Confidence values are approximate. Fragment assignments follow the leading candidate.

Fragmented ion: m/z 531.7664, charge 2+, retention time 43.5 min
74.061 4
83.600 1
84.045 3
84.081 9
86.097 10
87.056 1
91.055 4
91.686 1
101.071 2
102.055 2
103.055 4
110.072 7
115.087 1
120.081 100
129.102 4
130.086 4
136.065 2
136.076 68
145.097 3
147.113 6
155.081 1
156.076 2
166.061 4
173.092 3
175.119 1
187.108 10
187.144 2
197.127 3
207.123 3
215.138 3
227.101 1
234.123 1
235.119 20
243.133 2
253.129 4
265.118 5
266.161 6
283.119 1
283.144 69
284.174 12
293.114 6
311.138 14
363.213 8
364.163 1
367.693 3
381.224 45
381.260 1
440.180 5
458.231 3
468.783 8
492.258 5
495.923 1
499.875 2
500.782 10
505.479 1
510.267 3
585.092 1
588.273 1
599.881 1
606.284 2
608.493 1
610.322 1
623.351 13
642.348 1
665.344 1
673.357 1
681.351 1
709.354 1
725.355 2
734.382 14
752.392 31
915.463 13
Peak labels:
147.113  y1+
284.174  y2+
381.224  y3+
510.267  y4+
623.351  y5+
752.392  y6+
915.463  y7+
458.231  y7++
311.138  b2+
440.180  b3+
129.102  y1-H2O+
130.086  y1-NH3+
266.161  y2-H2O+
363.213  y3-H2O+
492.258  y4-H2O+
734.382  y6-H2O+
367.693  y6-H2O++
283.144  a2+
207.123  internal PH-CO
215.138  internal EL-CO
227.101  internal EP
235.119  internal PH
243.133  internal EL
265.118  internal YE-CO
293.114  internal YE
364.163  internal EPH
84.045  immonium E-H2O
84.081  immonium K-NH3
86.097  immonium L/I
102.055  immonium E
110.072  immonium H
120.081  immonium F
136.076  immonium Y
Match: FYELEPHK
Posterior probability: 0.99
Mods: none
Chemical formula: C51H71N11O14
Monoisotopic mass: 1061.5182 Da
Explained intensity: 84%
Cleavages seen: 7 of 7
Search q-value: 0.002
Precursor neutral mass: 1061.518 Da
Specificity: one end was not made by the enzyme
Residues whose order the peaks leave open: none

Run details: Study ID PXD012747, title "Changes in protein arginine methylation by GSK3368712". The analysed material came from Homo sapiens. Protein cleavage by trypsin. The spectra were recorded with HCD fragmentation.